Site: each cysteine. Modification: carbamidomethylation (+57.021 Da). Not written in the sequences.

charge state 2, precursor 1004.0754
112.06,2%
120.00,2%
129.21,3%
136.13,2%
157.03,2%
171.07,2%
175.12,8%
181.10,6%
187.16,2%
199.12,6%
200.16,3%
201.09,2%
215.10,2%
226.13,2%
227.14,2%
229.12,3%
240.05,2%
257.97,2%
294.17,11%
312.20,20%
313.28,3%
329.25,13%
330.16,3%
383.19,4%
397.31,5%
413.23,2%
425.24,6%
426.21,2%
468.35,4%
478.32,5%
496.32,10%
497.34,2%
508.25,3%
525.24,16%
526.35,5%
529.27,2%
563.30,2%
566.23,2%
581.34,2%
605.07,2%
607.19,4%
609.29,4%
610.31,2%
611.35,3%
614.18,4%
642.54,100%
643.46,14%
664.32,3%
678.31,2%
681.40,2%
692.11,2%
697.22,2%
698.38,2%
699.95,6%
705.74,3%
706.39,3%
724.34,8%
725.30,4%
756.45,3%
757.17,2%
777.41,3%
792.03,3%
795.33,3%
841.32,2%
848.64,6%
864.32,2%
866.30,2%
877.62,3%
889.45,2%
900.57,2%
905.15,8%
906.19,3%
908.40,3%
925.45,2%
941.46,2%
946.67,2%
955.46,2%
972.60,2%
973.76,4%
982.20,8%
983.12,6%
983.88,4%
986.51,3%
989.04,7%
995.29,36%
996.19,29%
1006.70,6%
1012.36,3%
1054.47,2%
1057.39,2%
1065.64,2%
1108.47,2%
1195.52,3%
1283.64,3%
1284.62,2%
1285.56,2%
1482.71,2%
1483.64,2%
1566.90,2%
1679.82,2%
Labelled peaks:
642.54 → y12++
995.29 → precursor-H2O++
312.20 → b3
525.24 → y5
329.25 → y3
294.17 → b3-H2O
496.32 → b5
175.12 → y1
724.34 → b7
905.15 → y17++
425.24 → b4
199.12 → b2
181.10 → b2-H2O
699.95 → y13++
848.64 → y16++
526.35 → y5 iso1
397.31 → a4
478.32 → b5-H2O
609.29 → b6
468.35 → a5
725.30 → b7 iso1
664.32 → y6-NH3
792.03 → y15++
706.39 → b7-H2O
508.25 → y5-NH3
795.33 → b8
756.45 → y14++
1283.64 → y12
171.07 → a2
497.34 → b5 iso1
1284.62 → y12 iso1
581.34 → a6
681.40 → y6
1482.71 → b14
426.21 → b4 iso1
610.31 → b6 iso1
1483.64 → b14 iso1
Sequence: PTLIALDASLSMLRPVPGR, probability 0.99
Molecular formula: C89H155N25O25S; Calculated mass: 2006.1347 Da; Explained intensity: 62%; Bonds covered: 11 of 18; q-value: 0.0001; Precursor neutral mass: 2006.136 Da

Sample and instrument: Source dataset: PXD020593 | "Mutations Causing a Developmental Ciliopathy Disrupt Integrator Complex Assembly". Species listed for the study: Drosophila melanogaster and Homo sapiens. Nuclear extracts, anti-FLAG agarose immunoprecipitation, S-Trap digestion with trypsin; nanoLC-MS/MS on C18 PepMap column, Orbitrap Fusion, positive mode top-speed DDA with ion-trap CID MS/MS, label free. Digested with trypsin. Note that the instrument was Orbitrap Fusion. Fragment masses are of low resolution, good to about 0.5 m/z.